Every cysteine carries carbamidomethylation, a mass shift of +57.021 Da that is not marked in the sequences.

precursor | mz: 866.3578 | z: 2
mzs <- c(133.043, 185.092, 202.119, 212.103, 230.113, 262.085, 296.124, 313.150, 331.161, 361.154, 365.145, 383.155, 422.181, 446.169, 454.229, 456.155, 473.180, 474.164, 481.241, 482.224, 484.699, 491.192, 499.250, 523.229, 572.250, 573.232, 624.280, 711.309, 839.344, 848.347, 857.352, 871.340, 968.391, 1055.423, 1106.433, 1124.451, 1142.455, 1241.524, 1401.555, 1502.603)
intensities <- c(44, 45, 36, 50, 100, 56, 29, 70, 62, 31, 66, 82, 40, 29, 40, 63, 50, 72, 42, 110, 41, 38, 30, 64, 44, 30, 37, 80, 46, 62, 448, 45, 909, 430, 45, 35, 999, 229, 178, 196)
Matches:
* QTTCVSSPCSTTCSR 0.99
Chemical formula: C64H110N22O28S3
Calculated mass: 1730.7022 Da
Precursor error: -0.7 ppm
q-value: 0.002
Observed mass: 1730.701 Da
Labelled peaks: 1142.46 [y10], 968.39 [y8], 857.35 [precursor-H2O^2+], 1055.42 [y9], 1241.52 [y11], 1502.60 [y13], 1401.56 [y12], 230.11 [b2], 711.31 [y6], 474.16 [b4-NH3], 313.15 [b3-H2O], 523.23 [y4], 331.16 [b3], 262.09 [int(TC)], 212.10 [b2-H2O], 473.18 [b4-H2O], 871.34 [y7], 185.09 [int(SP)], 133.04 [imm. C(cam)], 572.25 [b5-H2O], 484.70 [y8^2+], 422.18 [y3], 491.19 [b4], 624.28 [y5], 202.12 [a2], 1124.45 [y10-H2O], 361.15 [int(TCV)], 573.23 [b5-NH3], 446.17 [int(PCST)]

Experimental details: Proteins were proteolysed with trypsin. Instrument used: Orbitrap Fusion Lumos. Fragmentation used: HCD.